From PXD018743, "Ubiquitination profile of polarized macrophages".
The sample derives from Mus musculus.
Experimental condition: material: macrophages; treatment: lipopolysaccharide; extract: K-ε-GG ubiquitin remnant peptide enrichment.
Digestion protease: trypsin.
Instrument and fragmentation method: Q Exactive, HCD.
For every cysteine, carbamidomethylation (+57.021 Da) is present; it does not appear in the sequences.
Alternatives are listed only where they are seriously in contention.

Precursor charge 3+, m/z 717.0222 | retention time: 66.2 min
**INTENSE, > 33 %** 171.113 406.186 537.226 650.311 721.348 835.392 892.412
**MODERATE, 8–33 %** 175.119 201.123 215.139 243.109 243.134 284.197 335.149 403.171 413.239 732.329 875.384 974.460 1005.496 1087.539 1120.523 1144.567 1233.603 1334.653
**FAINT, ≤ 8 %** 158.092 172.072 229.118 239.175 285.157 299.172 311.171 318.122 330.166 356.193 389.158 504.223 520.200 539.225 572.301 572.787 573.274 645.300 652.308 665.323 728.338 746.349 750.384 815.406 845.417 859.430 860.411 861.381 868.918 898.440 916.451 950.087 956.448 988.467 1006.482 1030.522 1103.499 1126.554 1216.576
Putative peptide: AVLECK(gg)TLDIGNALMACR (prob. 99%)
Matched intensity: 86%
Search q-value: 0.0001
Observed mass: 2148.045 Da
Order not fixed by the main ion series: A1-V2
Ion assignments: y1-NH3 158.092 | b2 171.113 | int GN 172.072 | y1 175.119 | int LD-CO 201.123 | int TL 215.139 | int LD 229.118 | int GNA 243.109 | int LE 243.134 | b3 284.197 | int IGN 285.157 | int NAL 299.172 | y2-NH3 318.122 | int TLD 330.166 | y2 335.149 | int IGNA 356.193 | y3-NH3 389.158 | y3 406.186 | b4 413.239 | int CK(gg)T 504.223 | y4-NH3 520.200 | y4 537.226 | int K(gg)TLD 572.301 | b9++ 572.787 | b5 573.274 | int LECK(gg) 645.300 | y5 650.311 | y6 721.348 | b13++ 750.384 | b6 815.406 | y7 835.392 | y14++ 868.918 | y8-NH3 875.384 | y8 892.412 | b7-H2O 898.440 | b7 916.451 | y9-NH3 988.467 | y9 1005.496 | y10-NH3 1103.499 | y10 1120.523 | b9-H2O 1126.554 | b9 1144.567 | y11-NH3 1216.576 | y11 1233.603 | y12 1334.653